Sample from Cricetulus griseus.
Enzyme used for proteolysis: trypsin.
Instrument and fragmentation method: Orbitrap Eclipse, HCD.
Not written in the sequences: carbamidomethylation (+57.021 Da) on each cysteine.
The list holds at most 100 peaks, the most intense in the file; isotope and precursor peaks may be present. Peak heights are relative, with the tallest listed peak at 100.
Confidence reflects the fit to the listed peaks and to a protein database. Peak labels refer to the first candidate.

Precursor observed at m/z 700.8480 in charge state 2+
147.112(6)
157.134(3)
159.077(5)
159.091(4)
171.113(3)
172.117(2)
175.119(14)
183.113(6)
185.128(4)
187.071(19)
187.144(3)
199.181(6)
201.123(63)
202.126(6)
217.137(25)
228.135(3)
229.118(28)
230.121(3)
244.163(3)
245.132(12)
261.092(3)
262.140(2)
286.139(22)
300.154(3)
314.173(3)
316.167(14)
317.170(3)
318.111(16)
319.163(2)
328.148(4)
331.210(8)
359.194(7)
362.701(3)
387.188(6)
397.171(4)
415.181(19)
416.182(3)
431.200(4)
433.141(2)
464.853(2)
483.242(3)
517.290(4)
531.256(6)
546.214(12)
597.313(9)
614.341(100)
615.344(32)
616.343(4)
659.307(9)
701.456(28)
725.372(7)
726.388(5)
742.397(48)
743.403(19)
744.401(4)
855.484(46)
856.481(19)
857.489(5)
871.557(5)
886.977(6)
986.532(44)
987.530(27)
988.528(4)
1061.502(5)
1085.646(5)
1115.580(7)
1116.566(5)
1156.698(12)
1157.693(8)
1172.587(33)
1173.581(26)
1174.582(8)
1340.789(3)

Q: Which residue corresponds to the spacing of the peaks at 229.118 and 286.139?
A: Subtraction gives 57.021, which matches the residue mass of glycine (G) (57.021).

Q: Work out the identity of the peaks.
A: {"175.119": "y1", "331.210": "y3", "517.290": "y4", "614.341": "y5", "742.397": "y6", "855.484": "y7", "986.532": "y8", "1172.587": "y10", "229.118": "b2", "286.139": "b3", "415.181": "b4", "659.307": "b6", "597.313": "y5-17", "725.372": "y6-17", "397.171": "b4-18", "201.123": "a2", "387.188": "a4", "159.077": "internal GE-28", "171.113": "internal LG", "187.071": "internal GE", "217.137": "internal ML-28", "245.132": "internal ML", "261.092": "internal EM", "300.154": "internal LGE", "318.111": "internal GEM", "159.091": "Imm-W", "202.126": "a2+i", "230.121": "b2+i", "416.182": "b4+i", "615.344": "y5+i", "616.343": "y5+2i", "743.403": "y6+i", "744.401": "y6+2i", "856.481": "y7+i", "857.489": "y7+2i", "987.530": "y8+i", "988.528": "y8+2i", "1173.581": "y10+i", "1174.582": "y10+2i"}

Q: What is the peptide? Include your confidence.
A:
1. DLGEMLQPWGVR, 99%